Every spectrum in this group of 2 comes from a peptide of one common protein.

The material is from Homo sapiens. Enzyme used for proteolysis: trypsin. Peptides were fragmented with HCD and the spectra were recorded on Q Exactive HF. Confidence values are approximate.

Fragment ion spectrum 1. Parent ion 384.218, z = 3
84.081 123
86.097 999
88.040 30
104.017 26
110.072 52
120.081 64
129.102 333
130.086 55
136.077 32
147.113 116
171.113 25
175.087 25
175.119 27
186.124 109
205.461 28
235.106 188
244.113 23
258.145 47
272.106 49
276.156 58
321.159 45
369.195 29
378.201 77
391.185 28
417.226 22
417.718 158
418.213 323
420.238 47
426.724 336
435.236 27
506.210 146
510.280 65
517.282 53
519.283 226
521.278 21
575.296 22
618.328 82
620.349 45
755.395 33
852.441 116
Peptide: IGKPHTVPC[+71.0371]K [90%]
Matched peaks: 86.097 = imm(L/I), 426.724 = y7++, 129.102 = y1-H2O, 418.213 = y3, 519.283 = y9++, 417.718 = y7-H2O++, 84.081 = imm(K-NH3), 147.113 = y1, 852.441 = y7, 186.124 = GK internal, 618.328 = y5, 378.201 = y6++, 510.280 = y9-H2O++, 130.086 = y1-NH3, 517.282 = y4, 110.072 = imm(H), 272.106 = PC[+71.0371] internal, 420.238 = GKPH internal, 321.159 = y2, 755.395 = y6, 369.195 = y6-H2O++, 435.236 = PHTV internal, 171.113 = b2, 244.113 = PC[+71.0371]-CO internal

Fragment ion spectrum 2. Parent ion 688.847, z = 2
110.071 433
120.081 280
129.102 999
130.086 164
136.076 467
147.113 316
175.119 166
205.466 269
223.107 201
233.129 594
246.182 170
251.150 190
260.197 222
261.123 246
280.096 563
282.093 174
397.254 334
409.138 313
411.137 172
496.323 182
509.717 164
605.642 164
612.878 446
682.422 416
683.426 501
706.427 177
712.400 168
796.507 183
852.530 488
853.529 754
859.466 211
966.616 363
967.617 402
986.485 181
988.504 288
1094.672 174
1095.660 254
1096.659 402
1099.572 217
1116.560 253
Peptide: PYQEFTDHLVK [99%]
Matched peaks: 129.102 = y1-H2O, 233.129 = a2, 136.076 = imm(Y), 110.071 = imm(H), 147.113 = y1, 988.504 = y8, 120.081 = imm(F), 1116.560 = y9, 261.123 = b2, 859.466 = y7, 496.323 = y4, 246.182 = y2, 712.400 = y6, 509.717 = b8++, 130.086 = y1-NH3

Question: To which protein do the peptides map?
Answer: Small ribosomal subunit protein uS5 (RPS2, P15880).

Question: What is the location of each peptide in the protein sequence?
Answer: IGKPHTVPCK (174-183), PYQEFTDHLVK (265-275).

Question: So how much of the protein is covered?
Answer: That is 21 of 293 residues, so 7%.